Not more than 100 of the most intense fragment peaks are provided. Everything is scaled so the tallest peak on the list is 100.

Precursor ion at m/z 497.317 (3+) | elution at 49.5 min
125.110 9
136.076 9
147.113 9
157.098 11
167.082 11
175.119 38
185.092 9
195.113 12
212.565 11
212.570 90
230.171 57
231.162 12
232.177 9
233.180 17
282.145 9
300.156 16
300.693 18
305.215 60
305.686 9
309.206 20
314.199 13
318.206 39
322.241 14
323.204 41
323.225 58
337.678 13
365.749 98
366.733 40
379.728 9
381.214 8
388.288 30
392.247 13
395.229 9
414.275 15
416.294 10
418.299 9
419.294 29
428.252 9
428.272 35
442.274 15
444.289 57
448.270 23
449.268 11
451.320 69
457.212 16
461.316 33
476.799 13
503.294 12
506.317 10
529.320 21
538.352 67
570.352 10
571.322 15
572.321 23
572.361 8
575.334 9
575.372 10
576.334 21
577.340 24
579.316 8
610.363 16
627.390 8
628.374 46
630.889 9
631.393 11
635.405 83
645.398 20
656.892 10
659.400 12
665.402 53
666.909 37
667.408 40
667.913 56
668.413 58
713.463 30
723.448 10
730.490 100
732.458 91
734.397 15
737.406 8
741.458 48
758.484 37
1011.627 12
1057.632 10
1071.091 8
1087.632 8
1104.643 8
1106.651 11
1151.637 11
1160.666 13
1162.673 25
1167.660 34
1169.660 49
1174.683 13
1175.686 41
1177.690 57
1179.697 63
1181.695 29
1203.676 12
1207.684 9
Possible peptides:
#1 (+304.21)-RPSLPPSK(+304.21) [0.99]
Modifications: a TMTpro tag on the N-terminus and a TMTpro tag on K8
Formula: C55[13C]14H118N14[15N]4O17
Theoretical neutral mass: 1488.9273 Da
Explained intensity: 34%
Bond coverage: 6 of 7
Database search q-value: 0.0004
Observed mass: 1488.929 Da
Identified fragments: a4 730.490, y4 732.458, y3 635.405, y1 451.320, y2 538.352, intact tag 305.215, b4-17 741.458, b3-17 628.374, b3^2 323.204, y4^2 366.733, y3^2 318.206, b4 758.484, b5^2 428.272, b1 461.316, b3 645.398, b3-18^2 314.199, b6^2 476.799, b1^2 231.162, y7-18^2 506.317, int(PSLP) 395.229, int(PPS) 282.145, int(PSLPPS) 579.316, b3-18 627.390

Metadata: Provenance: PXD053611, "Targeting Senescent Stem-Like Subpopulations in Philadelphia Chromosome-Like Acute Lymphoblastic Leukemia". The sample material stems from Mus musculus. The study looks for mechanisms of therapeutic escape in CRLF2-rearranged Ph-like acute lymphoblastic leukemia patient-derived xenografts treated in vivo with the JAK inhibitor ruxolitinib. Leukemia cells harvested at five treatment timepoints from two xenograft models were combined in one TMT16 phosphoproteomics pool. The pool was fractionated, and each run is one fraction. Experimental condition: run type: fraction series; material: leukemia cells from xenograft; health: CRLF2-rearranged Ph-like B-cell acute lymphoblastic leukemia; treatment: ruxolitinib in vivo; extract: TiO2 phosphopeptide enrichment; mixed channels: ruxolitinib 0, 3, 7, 28, 56 days in two xenograft models; fraction: 19. Protease for the digest: trypsin. Instrument used: Q Exactive HF. Fragmentation used: HCD.